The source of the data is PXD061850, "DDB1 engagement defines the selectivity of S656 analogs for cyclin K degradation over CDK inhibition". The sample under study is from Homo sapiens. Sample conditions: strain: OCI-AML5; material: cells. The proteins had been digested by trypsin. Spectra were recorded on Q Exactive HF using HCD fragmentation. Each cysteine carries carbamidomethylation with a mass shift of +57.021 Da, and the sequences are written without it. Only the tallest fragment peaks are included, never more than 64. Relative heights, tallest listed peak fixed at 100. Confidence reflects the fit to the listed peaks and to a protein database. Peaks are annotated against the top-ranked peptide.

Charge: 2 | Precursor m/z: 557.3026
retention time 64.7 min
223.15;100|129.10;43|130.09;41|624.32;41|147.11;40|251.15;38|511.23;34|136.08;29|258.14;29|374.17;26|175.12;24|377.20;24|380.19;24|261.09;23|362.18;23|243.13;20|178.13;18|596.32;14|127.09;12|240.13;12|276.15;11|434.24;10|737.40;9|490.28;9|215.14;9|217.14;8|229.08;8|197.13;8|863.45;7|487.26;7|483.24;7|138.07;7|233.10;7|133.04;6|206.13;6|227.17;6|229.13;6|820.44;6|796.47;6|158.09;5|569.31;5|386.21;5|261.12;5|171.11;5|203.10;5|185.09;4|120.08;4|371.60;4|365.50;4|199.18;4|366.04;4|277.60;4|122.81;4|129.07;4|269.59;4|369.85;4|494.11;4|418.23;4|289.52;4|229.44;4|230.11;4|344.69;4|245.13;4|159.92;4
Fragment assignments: y1 = 147.11 | y2 = 276.15 | y3 = 377.20 | y4 = 490.28 | y7 = 863.45 | b2 = 251.15 | b3 = 380.19 | b4 = 511.23 | b5 = 624.32 | b6 = 737.40 | y1-H2O = 129.10 | y1-NH3 = 130.09 | y2-H2O = 258.14 | b3-H2O = 362.18 | b7-H2O = 820.44 | a2 = 223.15 | a4 = 483.24 | a5 = 596.32 | int. LT-H2O = 197.13 | int. IL-CO = 199.18 | int. LT = 215.14 | int. MI-CO = 217.14 | int. IL = 227.17 | int. EM-CO = 233.10 | int. IE = 243.13 | int. MI = 245.13 | int. EM = 261.09 | int. IEM = 374.17 | int. IEMI = 487.26
Sequence: HIEMILTEK (0.99)
PTMs: none | Formula: C49H84N12O15S | Calculated mass: 1112.5900 Da | Mass error: +0.6 ppm | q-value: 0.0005 | Protein match: Large ribosomal subunit protein uL22 (RPL17, P18621) | Protein positions: 145-153 | Protein's organism: Homo sapiens | Residues whose order the peaks leave open: H1-I2